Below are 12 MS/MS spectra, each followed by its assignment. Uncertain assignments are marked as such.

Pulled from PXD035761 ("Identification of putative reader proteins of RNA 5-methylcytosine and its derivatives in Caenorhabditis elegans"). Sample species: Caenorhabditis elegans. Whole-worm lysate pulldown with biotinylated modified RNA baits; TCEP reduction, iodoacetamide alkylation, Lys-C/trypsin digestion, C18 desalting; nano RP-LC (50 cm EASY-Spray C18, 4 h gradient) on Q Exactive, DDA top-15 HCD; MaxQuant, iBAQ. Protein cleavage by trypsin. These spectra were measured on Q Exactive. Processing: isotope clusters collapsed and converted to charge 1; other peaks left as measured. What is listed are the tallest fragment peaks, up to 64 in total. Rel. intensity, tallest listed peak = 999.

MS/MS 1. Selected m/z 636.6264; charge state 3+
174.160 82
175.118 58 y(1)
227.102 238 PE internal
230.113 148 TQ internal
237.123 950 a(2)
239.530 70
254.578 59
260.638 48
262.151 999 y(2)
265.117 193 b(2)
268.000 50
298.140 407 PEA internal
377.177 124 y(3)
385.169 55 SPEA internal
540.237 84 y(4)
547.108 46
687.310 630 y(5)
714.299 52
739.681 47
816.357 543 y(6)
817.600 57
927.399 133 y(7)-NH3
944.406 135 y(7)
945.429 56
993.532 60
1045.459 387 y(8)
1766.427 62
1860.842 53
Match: TYTSPEAITQEFYDSR, probability 0.99
Intensity explained: 87%
Bonds covered: 9 of 15
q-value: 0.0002
Observed mass: 1906.857 Da

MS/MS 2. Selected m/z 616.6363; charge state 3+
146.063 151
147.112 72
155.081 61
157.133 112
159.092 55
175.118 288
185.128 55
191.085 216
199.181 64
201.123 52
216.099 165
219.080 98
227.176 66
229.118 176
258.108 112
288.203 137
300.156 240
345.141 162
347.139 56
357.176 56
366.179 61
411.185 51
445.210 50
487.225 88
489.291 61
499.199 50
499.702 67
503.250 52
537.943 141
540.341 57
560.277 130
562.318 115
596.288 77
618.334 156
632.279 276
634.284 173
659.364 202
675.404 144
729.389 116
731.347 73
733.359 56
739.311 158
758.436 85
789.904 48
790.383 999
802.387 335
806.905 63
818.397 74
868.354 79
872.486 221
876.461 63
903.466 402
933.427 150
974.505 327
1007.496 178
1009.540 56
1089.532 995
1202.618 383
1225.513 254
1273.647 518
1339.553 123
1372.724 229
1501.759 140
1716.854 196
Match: none found
Observed mass: 1846.887 Da

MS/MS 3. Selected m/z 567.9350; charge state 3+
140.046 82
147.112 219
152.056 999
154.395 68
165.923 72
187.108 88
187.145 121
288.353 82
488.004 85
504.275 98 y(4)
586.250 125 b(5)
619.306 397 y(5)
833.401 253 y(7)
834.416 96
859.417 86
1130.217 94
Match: EDINNPSVDVDELSR, probability 0.90
Intensity explained: 29%
Bonds covered: 4 of 14
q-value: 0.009
Observed mass: 1700.783 Da

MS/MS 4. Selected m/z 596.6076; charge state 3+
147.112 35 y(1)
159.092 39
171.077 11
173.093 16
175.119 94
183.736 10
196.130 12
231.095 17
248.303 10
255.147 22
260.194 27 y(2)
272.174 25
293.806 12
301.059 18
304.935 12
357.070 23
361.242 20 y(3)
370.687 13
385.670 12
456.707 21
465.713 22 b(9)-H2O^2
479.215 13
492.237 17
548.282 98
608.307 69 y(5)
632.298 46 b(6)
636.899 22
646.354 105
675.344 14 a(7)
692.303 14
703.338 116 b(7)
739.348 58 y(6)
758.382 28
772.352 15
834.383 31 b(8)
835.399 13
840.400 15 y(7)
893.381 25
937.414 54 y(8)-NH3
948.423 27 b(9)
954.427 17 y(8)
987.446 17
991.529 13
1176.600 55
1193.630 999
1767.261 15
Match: GTSRTEAMNTMC(cam)STLK, probability 0.99
Intensity explained: 23%
Bonds covered: 9 of 15
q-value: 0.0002
Observed mass: 1786.801 Da

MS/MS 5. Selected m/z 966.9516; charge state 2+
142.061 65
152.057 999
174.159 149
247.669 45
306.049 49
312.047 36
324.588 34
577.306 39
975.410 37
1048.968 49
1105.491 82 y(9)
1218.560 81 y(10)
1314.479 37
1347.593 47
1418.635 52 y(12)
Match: AESNLAELSESPEC(cam)LQR, probability 0.60; or another sequence or form, probability 0.40
Observed mass: 1931.889 Da

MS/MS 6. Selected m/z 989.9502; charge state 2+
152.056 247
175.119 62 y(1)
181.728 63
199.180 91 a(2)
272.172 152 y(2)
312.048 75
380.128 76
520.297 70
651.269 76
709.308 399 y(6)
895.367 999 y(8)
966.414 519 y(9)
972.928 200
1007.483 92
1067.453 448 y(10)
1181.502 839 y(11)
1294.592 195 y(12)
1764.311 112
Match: LIDDNNLNTAGEGGC(cam)YPR, probability 0.90
Intensity explained: 79%
Bonds covered: 8 of 17
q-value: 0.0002
Observed mass: 1977.886 Da

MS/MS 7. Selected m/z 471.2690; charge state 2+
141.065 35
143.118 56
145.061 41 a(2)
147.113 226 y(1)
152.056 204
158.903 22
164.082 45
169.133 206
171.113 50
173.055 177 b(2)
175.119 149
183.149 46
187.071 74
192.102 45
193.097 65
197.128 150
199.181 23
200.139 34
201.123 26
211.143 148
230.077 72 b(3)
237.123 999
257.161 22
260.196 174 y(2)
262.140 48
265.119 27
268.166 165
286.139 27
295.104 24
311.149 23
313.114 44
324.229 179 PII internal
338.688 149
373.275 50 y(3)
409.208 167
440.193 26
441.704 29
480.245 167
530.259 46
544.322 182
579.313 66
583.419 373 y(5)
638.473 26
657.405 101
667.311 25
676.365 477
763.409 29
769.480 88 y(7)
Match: GDGEPIILK, probability 0.98
Intensity explained: 25%
Bonds covered: 6 of 8
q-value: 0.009
Observed mass: 940.523 Da

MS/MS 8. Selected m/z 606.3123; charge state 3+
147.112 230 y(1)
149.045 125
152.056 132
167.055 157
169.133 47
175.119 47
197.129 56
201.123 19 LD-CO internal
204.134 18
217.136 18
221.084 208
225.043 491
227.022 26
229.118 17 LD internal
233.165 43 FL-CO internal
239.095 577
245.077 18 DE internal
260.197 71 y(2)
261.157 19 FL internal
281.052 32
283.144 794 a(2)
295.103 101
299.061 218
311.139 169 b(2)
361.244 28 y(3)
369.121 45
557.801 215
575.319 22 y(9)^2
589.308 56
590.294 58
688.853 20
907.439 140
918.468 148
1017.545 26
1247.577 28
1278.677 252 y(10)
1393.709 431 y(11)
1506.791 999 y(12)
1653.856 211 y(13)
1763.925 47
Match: YFLDENQQRVYTLK, probability 0.99
Intensity explained: 52%
Bonds covered: 8 of 13
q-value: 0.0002
Observed mass: 1815.915 Da

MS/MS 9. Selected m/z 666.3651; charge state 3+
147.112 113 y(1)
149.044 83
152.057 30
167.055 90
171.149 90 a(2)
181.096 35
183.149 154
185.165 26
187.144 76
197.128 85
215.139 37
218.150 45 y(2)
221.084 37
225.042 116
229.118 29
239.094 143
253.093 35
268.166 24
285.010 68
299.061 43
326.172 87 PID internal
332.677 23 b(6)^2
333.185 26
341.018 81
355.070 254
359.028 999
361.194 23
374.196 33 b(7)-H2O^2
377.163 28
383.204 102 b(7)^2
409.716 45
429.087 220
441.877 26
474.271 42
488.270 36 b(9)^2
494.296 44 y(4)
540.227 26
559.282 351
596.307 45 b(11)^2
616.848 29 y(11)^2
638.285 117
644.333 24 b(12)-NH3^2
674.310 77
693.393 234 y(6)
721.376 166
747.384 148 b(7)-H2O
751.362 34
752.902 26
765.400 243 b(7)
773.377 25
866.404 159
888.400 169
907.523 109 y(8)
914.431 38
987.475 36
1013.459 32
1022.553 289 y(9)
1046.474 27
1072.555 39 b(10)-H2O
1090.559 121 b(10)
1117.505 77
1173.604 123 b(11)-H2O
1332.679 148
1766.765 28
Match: VVDRHGTPIDTLAQYLAK, probability 0.99
Intensity explained: 31%
Bonds covered: 9 of 17
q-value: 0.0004
Observed mass: 1996.073 Da

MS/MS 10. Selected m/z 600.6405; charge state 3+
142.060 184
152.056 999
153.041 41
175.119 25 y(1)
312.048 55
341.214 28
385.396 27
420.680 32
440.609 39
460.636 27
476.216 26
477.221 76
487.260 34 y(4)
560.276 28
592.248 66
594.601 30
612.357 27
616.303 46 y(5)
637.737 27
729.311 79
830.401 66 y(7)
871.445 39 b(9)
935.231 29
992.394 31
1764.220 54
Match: IRPASSMGAVDVESQPR, probability 0.90
Intensity explained: 10%
Bonds covered: 5 of 16
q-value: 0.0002
Observed mass: 1798.900 Da

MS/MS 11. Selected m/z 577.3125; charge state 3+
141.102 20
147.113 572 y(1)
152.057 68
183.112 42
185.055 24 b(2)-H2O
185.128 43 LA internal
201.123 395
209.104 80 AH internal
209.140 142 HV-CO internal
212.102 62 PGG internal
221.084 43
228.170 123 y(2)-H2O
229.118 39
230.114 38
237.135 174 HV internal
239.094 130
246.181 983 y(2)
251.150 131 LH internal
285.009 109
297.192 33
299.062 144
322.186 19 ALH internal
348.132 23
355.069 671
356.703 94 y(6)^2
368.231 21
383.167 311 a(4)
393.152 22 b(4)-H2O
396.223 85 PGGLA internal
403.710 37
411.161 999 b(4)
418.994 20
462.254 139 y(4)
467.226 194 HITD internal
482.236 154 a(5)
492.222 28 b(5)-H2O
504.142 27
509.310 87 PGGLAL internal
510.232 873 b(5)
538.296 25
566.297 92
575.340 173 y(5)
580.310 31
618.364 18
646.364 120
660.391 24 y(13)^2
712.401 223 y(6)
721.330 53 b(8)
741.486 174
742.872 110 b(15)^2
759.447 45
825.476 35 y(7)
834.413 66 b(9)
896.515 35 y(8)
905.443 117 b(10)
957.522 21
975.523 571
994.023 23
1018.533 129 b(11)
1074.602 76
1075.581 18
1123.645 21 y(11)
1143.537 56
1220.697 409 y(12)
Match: DSAHVPGGLALHITDVK, probability 0.99
Intensity explained: 68%
Bonds covered: 11 of 16
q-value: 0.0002
Observed mass: 1728.916 Da

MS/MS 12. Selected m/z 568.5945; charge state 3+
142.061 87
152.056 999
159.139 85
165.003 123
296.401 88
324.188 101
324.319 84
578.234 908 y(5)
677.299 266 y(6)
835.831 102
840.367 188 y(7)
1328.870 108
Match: YSNSDAIIYVGC(cam)GER, probability 0.60; or another sequence or form, probability 0.40
Observed mass: 1702.762 Da